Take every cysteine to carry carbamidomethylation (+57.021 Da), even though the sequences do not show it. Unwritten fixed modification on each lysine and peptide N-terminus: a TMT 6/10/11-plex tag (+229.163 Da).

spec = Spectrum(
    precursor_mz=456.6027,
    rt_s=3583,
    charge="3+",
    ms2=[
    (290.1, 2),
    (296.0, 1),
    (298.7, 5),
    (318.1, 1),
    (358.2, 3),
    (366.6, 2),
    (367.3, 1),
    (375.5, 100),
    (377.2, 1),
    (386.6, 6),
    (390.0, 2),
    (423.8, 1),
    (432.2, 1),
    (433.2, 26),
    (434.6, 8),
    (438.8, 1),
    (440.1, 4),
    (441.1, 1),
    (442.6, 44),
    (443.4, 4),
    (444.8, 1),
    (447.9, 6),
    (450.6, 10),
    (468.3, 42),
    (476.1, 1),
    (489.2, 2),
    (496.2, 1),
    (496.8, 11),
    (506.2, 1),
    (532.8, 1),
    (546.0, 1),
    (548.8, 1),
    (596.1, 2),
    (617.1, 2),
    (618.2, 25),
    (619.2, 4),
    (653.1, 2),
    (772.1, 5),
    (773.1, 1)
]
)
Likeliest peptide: TSSLPGYGK
P(correct): 99%
Modified residues: only the fixed ones
Monoisotopic mass: 1366.7862 Da
Intensity explained: 71%
Backbone bonds with an ion: 4 of 8
Marked peaks:
y2	433.2
y3	596.1
y3 2+	298.7
y5 2+	375.5
b4	618.2
b6	772.1
b6 2+	386.6
b7 2+	468.3
b8 2+	496.8
a2	390.0
prec-H2O 3+	450.6
b4 M+1	619.2
b6 M+1	773.1

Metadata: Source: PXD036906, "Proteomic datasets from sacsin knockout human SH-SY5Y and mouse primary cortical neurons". Organism: Mus musculus. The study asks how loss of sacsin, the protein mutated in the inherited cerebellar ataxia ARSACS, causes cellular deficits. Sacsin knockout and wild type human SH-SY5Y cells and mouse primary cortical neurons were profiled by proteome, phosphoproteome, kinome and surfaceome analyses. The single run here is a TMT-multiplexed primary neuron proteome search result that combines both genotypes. Proteins were subjected to digestion with trypsin. Fragmentation | CID. MS2 resolution: low (0.5 m/z tolerance).